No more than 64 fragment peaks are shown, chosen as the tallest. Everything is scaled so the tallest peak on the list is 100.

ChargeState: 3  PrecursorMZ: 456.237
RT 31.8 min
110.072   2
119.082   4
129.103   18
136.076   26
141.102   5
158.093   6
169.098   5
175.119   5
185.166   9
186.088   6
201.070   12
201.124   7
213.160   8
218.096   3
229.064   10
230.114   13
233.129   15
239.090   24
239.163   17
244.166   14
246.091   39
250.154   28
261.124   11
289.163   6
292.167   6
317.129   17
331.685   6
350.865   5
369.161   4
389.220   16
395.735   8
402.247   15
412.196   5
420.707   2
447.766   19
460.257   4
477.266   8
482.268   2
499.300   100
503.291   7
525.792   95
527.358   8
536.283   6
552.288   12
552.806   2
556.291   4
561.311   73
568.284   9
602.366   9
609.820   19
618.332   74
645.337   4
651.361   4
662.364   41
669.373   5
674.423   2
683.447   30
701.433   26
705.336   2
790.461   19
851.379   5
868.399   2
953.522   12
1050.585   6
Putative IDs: {"MNAPYKYPLNR": "very high"}
Mods: none
Intensity explained: 71%
Organism: Homo sapiens
Residues the ladder does not order: none
Assigned peaks:
499.300,y4
525.792,y8^2
618.332,y10^2
561.311,y9^2
662.364,y5
246.091,b2
250.154,y4^2
136.076,Y immonium
790.461,y6
609.820,y10-NH3^2
317.129,b3
389.220,int. PYK
402.247,y3
233.129,int. PY-CO
953.522,y7
261.124,int. PY
229.064,b2-NH3
477.266,y7^2
395.735,y6^2
186.088,int. NA
1050.585,y8
292.167,int. YK
331.685,y5^2
158.093,y1-NH3
289.163,y2
350.865,y8^3
141.102,int. AP-CO
169.098,int. AP
851.379,b7-NH3
175.119,y1
645.337,y5-NH3
460.257,int. APYK
218.096,a2
705.336,b6
868.399,b7

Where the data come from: Organism(s): Homo sapiens. Protease for the digest: trypsin. Peptide fragmentation: HCD.